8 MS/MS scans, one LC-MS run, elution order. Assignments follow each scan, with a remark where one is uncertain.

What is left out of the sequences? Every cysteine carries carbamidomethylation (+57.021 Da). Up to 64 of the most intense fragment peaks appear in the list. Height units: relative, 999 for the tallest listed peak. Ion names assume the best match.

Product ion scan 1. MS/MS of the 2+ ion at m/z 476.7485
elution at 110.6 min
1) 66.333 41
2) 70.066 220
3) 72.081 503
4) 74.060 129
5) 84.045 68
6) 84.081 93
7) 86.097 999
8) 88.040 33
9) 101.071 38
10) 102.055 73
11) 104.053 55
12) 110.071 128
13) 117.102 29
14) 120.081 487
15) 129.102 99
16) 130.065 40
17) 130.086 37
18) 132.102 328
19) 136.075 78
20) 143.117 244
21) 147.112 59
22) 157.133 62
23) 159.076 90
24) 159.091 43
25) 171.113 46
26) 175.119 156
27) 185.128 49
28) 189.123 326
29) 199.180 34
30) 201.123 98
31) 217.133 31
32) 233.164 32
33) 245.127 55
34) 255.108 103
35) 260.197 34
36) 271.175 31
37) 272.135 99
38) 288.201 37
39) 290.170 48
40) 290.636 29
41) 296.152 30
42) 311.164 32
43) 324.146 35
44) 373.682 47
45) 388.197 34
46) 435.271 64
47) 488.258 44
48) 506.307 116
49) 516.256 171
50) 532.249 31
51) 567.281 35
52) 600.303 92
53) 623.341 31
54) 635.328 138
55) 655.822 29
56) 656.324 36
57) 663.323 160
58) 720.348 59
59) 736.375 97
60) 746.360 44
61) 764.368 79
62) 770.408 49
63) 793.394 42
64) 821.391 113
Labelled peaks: 86.10 immonium L/I, 120.08 immonium F, 132.10 y1, 189.12 y2, 70.07 immonium P, 516.26 b4, 663.32 b5, 635.33 a5, 74.06 immonium T, 821.39 b7, 255.11 b2-NH3, 272.14 b2, 736.38 a6, 159.08 int(TG), 764.37 b6, 245.13 int(PF), 290.17 y3, 373.68 b6-H2O^2, 171.11 y2-H2O, 488.26 a4, 746.36 b6-H2O, 793.39 a7, 88.04 a1, 217.13 int(PF-CO)
Leading candidate: DRPFFTGL
P(correct): 0.98

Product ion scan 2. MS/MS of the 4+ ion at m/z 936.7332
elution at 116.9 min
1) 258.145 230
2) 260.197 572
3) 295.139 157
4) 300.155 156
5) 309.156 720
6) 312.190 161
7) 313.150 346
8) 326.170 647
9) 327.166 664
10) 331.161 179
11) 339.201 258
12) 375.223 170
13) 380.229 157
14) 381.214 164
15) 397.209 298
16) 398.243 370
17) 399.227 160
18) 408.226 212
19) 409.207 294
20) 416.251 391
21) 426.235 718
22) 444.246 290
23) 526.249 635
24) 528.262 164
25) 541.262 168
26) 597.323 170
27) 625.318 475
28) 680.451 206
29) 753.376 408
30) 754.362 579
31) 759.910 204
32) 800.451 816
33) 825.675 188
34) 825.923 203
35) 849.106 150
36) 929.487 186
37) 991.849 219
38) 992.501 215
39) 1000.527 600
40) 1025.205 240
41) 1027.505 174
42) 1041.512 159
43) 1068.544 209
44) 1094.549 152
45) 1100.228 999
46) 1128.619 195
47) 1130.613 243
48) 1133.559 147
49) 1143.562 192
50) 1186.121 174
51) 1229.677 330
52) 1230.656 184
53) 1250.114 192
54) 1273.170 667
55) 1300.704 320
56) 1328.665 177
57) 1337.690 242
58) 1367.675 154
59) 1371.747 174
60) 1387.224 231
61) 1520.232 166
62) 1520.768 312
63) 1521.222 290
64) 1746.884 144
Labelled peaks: 1100.23 y31^3, 800.45 y7, 426.24 b5-H2O, 1273.17 y24^2, 327.17 b4-H2O, 326.17 int(VPE), 526.25 int(PEVAE), 1000.53 y9, 260.20 y2, 625.32 int(PEVAEV), 416.25 a5, 313.15 int(PSQ), 1229.68 y11, 1300.70 y12, 397.21 int(PEVA), 444.25 b5, 1337.69 y25^2, 1387.22 y26^2, 258.15 b3, 991.85 y28^3, 1068.54 b11, 759.91 y14^2, 1128.62 y10, 929.49 y8, 1328.67 y25-H2O^2, 1371.75 y13, 375.22 y3, 541.26 int(PSQLD), 1520.23 b30^2, 295.14 int(PSQ-H2O), 300.16 int(EVA), 849.11 y24^3
Leading candidate: GLSSVPEVAEVEPTTKADQGLDFAATKAEPSQLDIK isolated at M+2
P(correct): 0.90
Source protein: Microtubule-associated protein 2 (Map2, P20357)

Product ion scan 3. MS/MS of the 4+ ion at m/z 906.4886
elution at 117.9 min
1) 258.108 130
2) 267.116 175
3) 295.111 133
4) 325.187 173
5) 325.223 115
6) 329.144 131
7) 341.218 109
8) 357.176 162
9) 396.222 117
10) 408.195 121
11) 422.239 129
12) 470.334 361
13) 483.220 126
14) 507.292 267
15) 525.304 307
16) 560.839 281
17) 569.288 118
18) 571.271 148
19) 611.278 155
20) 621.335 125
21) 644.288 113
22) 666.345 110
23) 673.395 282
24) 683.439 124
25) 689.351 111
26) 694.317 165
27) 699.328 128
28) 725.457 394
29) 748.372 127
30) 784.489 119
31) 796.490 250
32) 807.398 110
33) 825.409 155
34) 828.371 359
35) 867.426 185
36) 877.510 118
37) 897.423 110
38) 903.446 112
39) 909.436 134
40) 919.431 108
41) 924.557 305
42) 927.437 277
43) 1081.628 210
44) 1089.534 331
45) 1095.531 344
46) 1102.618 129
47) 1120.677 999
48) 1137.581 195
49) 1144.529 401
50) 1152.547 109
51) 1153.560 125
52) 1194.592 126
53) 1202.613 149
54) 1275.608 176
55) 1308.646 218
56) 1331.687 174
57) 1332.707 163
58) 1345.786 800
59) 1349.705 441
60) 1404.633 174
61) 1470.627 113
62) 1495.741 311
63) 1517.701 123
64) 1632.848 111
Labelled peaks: 1120.68 y11, 1345.79 y13, 1349.71 b12, 725.46 y7, 470.33 y4, 525.30 b5, 924.56 y9, 673.40 y13^2, 560.84 y11^2, 507.29 b5-H2O, 796.49 y8, 1331.69 b12-H2O, 325.19 int(VPQ), 357.18 int(QEV), 611.28 int(PQEQQ), 571.27 int(PSVSAE), 329.14 int(AEQ), 422.24 int(PVPQ), 483.22 int(PQEQ), 621.34 int(PQPVQA), 396.22 int(PVQA), 325.22 int(KPV), 1632.85 b15, 666.35 b12-H2O^2
Leading candidate: EAKPVPQEQQTLPSVSAEQEVPQPVQAPASLLPK isolated at M+2
P(correct): 0.85
Source protein: Uncharacterized protein C1orf198 homolog (Q8C3W1)

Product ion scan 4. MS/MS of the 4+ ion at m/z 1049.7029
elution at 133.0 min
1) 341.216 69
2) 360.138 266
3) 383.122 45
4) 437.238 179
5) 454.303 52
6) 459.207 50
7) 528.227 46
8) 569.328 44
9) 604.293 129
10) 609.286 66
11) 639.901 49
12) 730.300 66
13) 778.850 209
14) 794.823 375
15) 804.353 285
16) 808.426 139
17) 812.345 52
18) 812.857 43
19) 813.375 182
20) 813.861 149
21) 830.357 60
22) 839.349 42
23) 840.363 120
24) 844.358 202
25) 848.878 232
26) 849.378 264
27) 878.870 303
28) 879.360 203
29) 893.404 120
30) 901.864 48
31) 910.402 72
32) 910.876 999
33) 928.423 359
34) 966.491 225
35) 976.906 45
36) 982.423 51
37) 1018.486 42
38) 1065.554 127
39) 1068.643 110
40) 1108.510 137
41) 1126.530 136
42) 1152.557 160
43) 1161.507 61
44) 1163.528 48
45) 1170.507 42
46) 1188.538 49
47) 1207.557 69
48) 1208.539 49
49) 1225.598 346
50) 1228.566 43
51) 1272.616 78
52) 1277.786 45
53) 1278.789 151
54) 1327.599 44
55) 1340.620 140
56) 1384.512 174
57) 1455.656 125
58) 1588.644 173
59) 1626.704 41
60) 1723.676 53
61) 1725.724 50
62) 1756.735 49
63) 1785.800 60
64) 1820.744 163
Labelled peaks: 910.88 y16^2, 928.42 b9, 1225.60 b12, 360.14 int(TEE), 437.24 int(PPLE), 1384.51 y12, 1820.74 y16, 1340.62 b13, 1108.51 b11-H2O, 1126.53 b11, 1455.66 b14, 910.40 b9-H2O, 341.22 b4, 609.29 int(PPLEGD), 1785.80 b18, 1723.68 y15, 454.30 b5, 982.42 y8, 459.21 int(VTEE), 901.86 y16-H2O^2, 528.23 int(PTVDD), 569.33 b6
Leading candidate: LGLGIDEDDPTVDDTSAAVTEEMPPLEGDDDTSRM[Oxidation]EEVD isolated at M+1
P(correct): 0.90
Source protein: Heat shock protein HSP 90-alpha (Hsp90aa1, P07901)

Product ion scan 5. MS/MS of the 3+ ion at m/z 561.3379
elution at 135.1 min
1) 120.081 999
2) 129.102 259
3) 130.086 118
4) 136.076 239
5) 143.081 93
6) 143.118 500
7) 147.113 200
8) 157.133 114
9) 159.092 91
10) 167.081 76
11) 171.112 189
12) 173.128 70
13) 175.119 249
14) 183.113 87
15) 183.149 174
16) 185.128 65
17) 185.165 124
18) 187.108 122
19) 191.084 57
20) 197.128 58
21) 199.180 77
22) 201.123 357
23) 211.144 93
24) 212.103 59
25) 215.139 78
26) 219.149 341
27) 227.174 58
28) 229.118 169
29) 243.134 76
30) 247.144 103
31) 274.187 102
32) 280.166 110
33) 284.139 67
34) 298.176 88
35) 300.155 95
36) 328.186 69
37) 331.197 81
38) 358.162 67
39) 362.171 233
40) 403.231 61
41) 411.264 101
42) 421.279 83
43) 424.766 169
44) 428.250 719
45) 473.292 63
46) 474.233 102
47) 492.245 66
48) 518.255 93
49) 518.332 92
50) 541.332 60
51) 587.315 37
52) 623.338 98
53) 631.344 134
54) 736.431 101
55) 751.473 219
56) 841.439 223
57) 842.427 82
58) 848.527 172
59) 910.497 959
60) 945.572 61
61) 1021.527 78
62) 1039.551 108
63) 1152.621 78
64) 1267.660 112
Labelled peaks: 428.25 y4, 129.10 y1-H2O, 751.47 y7, 147.11 y1, 848.53 y8, 424.77 y8^2, 130.09 y1-NH3, 736.43 b7, 623.34 b6, 518.33 int(PPPLI), 298.18 a3, 421.28 int(ILPP), 331.20 y3, 492.25 b5-H2O, 473.29 y9^2, 945.57 y9, 541.33 y5
Leading candidate: EPVPSILPPPLIPPSK isolated at M+1
P(correct): 0.98
Source protein: Epidermal growth factor receptor substrate 15-like 1 (Eps15l1, Q60902)

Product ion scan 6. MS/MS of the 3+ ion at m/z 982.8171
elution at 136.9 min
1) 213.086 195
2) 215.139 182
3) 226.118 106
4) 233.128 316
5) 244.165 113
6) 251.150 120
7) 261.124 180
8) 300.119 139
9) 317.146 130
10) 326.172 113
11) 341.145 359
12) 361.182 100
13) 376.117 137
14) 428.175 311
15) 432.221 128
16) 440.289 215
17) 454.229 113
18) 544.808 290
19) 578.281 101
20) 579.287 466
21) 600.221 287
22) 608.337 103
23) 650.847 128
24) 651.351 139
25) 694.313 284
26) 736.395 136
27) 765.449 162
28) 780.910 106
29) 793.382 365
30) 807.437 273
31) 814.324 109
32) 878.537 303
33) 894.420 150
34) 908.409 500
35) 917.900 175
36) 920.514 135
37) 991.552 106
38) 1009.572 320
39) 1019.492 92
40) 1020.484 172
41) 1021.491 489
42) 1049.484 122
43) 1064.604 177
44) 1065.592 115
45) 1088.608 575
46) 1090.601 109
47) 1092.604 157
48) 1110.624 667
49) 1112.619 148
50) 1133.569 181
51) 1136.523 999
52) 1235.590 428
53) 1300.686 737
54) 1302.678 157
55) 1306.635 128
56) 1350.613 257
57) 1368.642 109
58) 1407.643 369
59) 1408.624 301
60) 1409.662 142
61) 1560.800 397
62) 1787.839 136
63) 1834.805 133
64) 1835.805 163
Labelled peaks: 1136.52 y10, 1110.62 b10, 908.41 y8, 1021.49 y9, 579.29 y5, 1235.59 y11, 1407.64 y13, 793.38 y7, 1009.57 b9, 428.18 int(PSDQ), 878.54 b8, 600.22 int(PSDQGD), 694.31 y6, 1350.61 y12, 440.29 b4, 213.09 int(PD), 215.14 int(IT), 917.90 y17^2, 1835.81 y17 M+1, 765.45 b7, 1092.60 b10-H2O, 300.12 int(PSD), 1834.81 y17, 432.22 y4, 326.17 int(PDL), 991.55 b9-H2O, 361.18 y3
Leading candidate: KPITPDLLMTPSDQGDVDLDVDFAADR isolated at M+2
P(correct): 0.99
Source protein: Sodium-dependent proline transporter (Slc6a7, Q6PGE7)

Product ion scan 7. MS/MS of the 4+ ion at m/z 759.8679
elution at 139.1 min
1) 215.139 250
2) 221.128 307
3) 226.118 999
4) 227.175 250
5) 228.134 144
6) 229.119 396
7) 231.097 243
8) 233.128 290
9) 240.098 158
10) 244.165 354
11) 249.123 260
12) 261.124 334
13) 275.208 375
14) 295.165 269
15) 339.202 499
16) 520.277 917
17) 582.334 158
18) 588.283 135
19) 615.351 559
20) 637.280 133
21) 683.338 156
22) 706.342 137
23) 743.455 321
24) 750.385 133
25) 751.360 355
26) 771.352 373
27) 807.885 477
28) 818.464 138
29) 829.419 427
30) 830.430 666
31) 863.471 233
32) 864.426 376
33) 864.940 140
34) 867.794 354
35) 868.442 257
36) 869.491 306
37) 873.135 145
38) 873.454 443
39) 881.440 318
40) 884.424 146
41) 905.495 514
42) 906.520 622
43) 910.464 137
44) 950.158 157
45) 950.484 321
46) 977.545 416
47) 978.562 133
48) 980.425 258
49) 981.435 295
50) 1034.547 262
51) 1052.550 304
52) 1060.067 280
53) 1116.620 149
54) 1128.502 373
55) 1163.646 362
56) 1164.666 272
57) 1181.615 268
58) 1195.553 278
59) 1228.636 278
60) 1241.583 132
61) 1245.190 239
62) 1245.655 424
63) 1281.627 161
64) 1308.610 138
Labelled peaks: 905.50 y8, 807.89 y14^2, 229.12 b2, 864.43 y15^2, 275.21 y2, 1052.55 y9, 1034.55 y9-H2O, 1281.63 y11, 818.46 y7, 1308.61 b12
Leading candidate: LDTM[Oxidation]DKPAYSGLLGFEDNFSSLDLDKK isolated at M+1
P(correct): 0.90
Source protein: Inositol polyphosphate 5-phosphatase OCRL (Ocrl, Q6NVF0)

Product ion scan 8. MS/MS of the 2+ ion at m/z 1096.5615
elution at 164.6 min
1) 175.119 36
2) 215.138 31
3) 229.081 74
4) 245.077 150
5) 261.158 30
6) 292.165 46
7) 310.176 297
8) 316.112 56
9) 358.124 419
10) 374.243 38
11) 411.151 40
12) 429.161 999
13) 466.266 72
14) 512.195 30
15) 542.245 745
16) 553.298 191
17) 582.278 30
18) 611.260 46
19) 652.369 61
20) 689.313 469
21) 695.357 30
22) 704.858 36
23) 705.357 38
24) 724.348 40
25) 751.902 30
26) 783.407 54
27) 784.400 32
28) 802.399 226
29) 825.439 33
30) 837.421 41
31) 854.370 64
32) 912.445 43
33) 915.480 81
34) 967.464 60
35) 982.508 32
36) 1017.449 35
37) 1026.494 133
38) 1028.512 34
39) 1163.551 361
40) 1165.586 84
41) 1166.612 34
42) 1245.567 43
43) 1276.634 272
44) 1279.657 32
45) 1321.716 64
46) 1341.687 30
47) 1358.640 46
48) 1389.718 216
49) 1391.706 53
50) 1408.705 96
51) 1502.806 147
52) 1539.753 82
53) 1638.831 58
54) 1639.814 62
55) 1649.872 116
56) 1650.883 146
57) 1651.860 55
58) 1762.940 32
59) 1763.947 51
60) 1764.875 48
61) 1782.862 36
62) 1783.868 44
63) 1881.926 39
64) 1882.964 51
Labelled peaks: -
Leading candidate: unassigned

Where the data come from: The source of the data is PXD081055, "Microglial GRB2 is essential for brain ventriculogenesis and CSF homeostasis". The sample comes from Mus musculus. The study asks how loss of the adaptor protein GRB2 in microglia affects brain development and cerebrospinal fluid homeostasis. Whole brains from control (Grb2 fl/fl) mice and hydrocephalic mice with microglia-specific Grb2 deletion (Cx3cr1-Cre Grb2 fl/fl) were compared by label-free proteomics. Experimental condition: material: whole brain; genotype: microglia-specific Grb2 knockout (Cx3cr1-Cre Grb2 fl/fl); health: hydrocephalus. The peptides result from digestion with trypsin. The instrument in this experiment was Q Exactive Plus; ions were fragmented by HCD.